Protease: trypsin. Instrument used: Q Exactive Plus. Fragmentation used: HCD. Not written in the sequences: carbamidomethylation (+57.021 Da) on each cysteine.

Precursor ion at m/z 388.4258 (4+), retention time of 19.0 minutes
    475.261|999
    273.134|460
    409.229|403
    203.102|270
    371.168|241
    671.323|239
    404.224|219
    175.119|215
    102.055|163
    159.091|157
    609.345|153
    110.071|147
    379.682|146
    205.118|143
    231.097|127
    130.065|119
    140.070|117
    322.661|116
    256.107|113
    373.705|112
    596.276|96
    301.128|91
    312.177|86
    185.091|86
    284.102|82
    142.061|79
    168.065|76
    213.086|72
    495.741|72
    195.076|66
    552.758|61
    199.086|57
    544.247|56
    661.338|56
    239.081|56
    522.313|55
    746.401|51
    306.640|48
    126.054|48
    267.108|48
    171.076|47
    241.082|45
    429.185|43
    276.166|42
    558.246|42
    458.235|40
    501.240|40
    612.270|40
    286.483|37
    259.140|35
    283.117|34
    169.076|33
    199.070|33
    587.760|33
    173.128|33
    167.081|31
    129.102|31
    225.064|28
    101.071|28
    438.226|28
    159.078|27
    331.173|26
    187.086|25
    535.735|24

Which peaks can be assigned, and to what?
175.119 y1
312.177 y2
409.229 y3
205.118 y3^2
522.313 y4
609.345 y5
746.401 y6
373.705 y6^2
438.226 y7^2
495.741 y8^2
552.758 y9^2
596.276 y10^2
231.097 b2
544.247 y9-NH3^2
587.760 y10-NH3^2
213.086 b2-H2O
203.102 a2
102.055 immonium E
110.071 immonium H

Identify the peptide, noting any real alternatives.
TEESNDEHSLPHR
Confidence in the match: very high

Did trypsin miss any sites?
The peptide contains none.

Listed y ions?
y1, y2, y3, y4, y5, y6, y7, y8, y9 and y10.

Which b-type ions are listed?
b2.

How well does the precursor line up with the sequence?
Error -1.0 ppm vs. calculated m/z 388.4262.